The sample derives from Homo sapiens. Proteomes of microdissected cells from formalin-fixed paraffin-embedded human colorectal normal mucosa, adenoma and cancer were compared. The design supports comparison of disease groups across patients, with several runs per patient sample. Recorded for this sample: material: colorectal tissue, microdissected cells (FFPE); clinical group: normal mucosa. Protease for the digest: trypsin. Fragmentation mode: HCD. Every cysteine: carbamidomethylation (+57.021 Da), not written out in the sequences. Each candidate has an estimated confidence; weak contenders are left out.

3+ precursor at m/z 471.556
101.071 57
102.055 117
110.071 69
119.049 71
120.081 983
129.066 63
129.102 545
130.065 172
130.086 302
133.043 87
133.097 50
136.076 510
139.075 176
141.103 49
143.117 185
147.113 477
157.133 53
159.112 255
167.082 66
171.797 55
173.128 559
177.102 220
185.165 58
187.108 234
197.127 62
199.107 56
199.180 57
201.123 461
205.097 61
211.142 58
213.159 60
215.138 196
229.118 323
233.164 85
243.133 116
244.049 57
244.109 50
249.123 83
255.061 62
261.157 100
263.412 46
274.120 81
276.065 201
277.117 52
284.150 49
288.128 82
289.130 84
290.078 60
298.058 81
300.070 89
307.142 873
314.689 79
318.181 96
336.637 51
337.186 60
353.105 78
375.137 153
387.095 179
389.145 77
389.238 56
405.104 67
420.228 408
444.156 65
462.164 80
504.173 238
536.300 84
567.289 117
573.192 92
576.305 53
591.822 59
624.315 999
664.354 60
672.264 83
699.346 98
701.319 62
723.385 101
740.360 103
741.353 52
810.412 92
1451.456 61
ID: VQ[Deamidated]CDVSVGFICK
Confidence: very strong, 99%
Other contenders: nothing close
Modified residues: deamidation on Q2; Formula: C60H97N15O20S2; Monoisotopic mass: 1411.6476 Da; Matched intensity: 61%; Bonds covered: 10 of 11; From protein: Mucin-2 (MUC2, Q02817); Organism: Homo sapiens; Measured neutral mass: 1411.646 Da
Fragment matches: imm. F = 120.081, y1-18 = 129.102, y1-17 = 130.086, imm. C(cam) = 133.043, y1 = 147.113, int(VS-28) = 159.112, int(GF-28) = 177.102, int(VS) = 187.108, a2 = 201.123, int(GF) = 205.097, b2 = 229.118, int(FI-28) = 233.164, int(FI) = 261.157, int(IC) = 274.120, int(CD) = 276.065, y4^2 = 284.150, y2-18 = 289.130, int(Q[Deamidated]C) = 290.078, y2 = 307.142, int(GFI) = 318.181, b3 = 389.145, int(Q[Deamidated]CD) = 405.104, y3 = 420.228, int(CDVS) = 462.164, b4 = 504.173, y4 = 567.289, y5 = 624.315, b6-18 = 672.264, y6 = 723.385, y7 = 810.412